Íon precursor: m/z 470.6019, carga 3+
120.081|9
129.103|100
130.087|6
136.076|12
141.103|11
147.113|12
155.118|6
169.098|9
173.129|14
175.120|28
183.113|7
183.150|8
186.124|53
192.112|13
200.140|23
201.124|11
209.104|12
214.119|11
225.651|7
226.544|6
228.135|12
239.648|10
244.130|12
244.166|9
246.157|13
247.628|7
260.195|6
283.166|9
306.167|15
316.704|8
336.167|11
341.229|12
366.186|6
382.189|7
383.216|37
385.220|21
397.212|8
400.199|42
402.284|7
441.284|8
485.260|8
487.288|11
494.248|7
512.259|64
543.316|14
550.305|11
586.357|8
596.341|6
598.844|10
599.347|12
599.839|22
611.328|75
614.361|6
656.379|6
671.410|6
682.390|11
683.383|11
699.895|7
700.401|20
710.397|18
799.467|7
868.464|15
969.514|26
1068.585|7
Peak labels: 175.120 y1 +R, 246.157 y2 +A, 383.216 y3 +H, 192.112 y3^2, 512.259 y4 +E, 611.328 y5 +V, 306.167 y5^2, 710.397 y6 +V, 868.464 y8 +GT, 969.514 y9 +T, 485.260 y9^2, 1068.585 y10 +V, 598.844 y11^2 +K, 214.119 b2 +NV, 441.284 b4 +KV, 599.347 b6 +TG, 700.401 b7 +T, 799.467 b8 +V, 366.186 y3-NH3, 494.248 y4-H2O, 247.628 y4-H2O^2, 682.390 b7-H2O, 186.124 a2, 173.129 internal-VT-CO, 183.113 internal-VT-H2O, 201.124 internal-VT, 209.104 internal-HA
Leading candidate: NVKVTGTVVEHAR (99%)
Modifications: none | Formula: C60H104N20O19 | Calculated monoisotopic mass: 1408.7787 Da | Precursor mass error: +3.7 ppm | Intensity explained: 51% | Backbone bonds with an ion: 11 of 12 | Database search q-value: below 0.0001 | Protein's organism: Fervidobacterium pennivorans | Order not fixed by the main ion series: N1-V2

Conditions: Material from Fervidobacterium pennivorans DSM 9078 was analysed. The sample: strain: DSM 9078; genome: CP003260. Protein digestion was performed with trypsin. Note that the instrument was Orbitrap Exploris 480.